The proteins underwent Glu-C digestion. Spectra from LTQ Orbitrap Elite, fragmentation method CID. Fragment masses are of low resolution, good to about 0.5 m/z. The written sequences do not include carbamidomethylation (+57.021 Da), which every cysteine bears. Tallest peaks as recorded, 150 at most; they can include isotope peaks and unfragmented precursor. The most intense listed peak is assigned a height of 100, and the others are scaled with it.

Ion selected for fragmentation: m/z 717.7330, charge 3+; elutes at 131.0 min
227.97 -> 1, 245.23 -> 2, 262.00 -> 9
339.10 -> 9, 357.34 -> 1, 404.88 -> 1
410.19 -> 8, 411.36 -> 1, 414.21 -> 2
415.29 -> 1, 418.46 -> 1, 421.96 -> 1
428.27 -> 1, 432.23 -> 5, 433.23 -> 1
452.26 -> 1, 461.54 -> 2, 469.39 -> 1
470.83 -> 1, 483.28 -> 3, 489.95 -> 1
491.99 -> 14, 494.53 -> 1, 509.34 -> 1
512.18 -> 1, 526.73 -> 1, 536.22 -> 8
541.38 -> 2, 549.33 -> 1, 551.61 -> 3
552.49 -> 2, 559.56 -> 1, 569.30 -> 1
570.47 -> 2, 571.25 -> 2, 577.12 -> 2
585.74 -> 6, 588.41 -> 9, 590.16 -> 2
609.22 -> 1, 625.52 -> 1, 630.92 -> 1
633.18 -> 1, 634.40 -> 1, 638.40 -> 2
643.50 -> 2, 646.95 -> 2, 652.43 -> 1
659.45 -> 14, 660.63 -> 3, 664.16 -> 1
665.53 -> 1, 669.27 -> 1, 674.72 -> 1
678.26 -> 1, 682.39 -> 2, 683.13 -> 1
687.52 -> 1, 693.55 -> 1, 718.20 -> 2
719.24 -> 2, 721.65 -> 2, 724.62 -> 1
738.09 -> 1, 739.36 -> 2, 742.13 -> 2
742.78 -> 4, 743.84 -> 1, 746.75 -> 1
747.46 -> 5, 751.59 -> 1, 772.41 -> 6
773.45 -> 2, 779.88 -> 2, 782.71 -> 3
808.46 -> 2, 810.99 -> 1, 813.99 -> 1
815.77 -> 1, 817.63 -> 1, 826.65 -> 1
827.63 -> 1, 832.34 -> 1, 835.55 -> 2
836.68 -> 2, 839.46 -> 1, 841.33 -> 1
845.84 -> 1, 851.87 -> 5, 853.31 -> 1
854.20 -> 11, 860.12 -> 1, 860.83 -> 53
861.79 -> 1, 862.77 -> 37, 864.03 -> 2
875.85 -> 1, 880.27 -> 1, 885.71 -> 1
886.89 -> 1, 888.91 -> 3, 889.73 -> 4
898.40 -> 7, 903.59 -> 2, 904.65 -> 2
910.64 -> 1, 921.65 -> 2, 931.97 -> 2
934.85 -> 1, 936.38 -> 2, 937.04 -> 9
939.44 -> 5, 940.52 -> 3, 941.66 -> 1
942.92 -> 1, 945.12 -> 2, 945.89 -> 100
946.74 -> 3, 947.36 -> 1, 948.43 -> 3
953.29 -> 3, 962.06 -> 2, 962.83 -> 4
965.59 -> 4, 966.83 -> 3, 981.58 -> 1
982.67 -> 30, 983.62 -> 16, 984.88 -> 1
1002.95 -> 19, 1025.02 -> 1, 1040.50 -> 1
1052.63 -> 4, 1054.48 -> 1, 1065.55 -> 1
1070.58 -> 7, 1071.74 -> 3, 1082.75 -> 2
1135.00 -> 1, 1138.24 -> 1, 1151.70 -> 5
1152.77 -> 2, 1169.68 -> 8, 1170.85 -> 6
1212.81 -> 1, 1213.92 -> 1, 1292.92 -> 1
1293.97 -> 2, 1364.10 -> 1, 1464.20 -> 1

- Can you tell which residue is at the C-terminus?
  E = glutamate.

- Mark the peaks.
  262.00 (y2), 339.10 (b3-H2O), 410.19 (b4-H2O), 411.36 (b4-H2O iso1), 432.23 (y4), 433.23 (y4 iso1), 491.99 (y9++), 536.22 (b10++), 571.25 (y5-NH3), 588.41 (y5), 659.45 (y6), 660.63 (y6 iso1), 739.36 (b7), 772.41 (y7), 782.71 (b15++), 860.83 (b16++), 862.77 (y16++), 939.44 (b9), 940.52 (b9 iso1), 945.89 (b18++), 965.59 (y9-NH3), 982.67 (y9), 983.62 (y9 iso1), 1002.95 (b19++ or y19-H2O++), 1052.63 (b10-H2O), 1070.58 (b10), 1071.74 (b10 iso1), 1151.70 (b11-H2O), 1152.77 (b11-H2O iso1), 1169.68 (b11), 1170.85 (b11 iso1)

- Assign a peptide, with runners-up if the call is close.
  EVQAPTLSIMVPLLARGLNE
Confidence in the match: 99%

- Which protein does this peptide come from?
  Elongation factor 3 (tef3, O94489), residues 243 to 262.

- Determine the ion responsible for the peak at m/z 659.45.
  The annotation at m/z 659.45 is y6, which stands for the last 6 residues (ARGLNE), charge 1+.